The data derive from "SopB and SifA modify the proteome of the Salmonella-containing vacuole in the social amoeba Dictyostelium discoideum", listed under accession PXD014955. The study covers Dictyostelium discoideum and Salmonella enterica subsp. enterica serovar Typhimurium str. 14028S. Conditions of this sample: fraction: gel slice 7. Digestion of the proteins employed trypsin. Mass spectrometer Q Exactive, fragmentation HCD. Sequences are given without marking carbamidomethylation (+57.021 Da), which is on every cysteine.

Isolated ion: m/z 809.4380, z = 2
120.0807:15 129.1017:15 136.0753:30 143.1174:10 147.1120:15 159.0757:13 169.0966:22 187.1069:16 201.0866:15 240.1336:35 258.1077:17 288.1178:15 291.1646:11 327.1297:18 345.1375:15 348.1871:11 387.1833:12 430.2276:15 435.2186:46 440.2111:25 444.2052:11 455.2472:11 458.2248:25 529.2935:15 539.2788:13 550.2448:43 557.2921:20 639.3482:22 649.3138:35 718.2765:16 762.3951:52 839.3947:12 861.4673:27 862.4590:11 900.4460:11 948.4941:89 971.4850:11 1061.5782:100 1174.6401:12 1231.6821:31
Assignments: 129.1017 = y1-H2O, 147.1120 = y1, 159.0757 = int SA, 169.0966 = b2-H2O, 187.1069 = b2, 201.0866 = int AE, 240.1336 = b3-H2O, 258.1077 = int AEG, 288.1178 = int SAE, 291.1646 = y3, 345.1375 = int SAEG, 348.1871 = y4, 387.1833 = b4, 435.2186 = y5, 444.2052 = b5, 529.2935 = a6, 539.2788 = b6-H2O, 550.2448 = y6, 557.2921 = b6, 649.3138 = y7, 762.3951 = y8, 861.4673 = y9, 948.4941 = y10, 1061.5782 = y11, 1231.6821 = y13
Ranking:
1. VSAEGIISVLVDSGSGK: secure, 99%
Modified residues: none | Theoretical neutral mass: 1616.8621 Da | Error: -0.4 ppm | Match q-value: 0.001 | Taxon: Dictyostelium discoideum | Observed mass: 1616.861 Da